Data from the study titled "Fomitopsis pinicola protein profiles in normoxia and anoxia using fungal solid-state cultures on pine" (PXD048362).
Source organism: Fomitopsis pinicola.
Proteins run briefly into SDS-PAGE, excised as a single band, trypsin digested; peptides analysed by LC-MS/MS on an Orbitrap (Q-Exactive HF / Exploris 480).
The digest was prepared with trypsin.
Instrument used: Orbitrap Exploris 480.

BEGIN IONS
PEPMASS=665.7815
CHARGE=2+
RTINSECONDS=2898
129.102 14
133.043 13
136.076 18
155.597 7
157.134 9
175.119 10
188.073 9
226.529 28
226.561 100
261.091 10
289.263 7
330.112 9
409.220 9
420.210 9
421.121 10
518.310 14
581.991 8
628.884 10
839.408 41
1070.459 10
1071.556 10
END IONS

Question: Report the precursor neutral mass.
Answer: 1329.548 Da; that is (m/z − 1.00728) times 2.

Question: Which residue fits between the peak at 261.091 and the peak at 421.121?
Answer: Observed difference: 160.030. Matching residue: cysteine (C) with carbamidomethylation. Residue mass: 160.031.

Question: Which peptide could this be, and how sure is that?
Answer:
1) MEC[Carbamidomethyl]APAFDYAR | 0.99

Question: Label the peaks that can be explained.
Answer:
175.119 y1
409.220 y3
839.408 y7
420.210 y7 2+
261.091 b2
421.121 b3
133.043 immonium C(cam)
136.076 immonium Y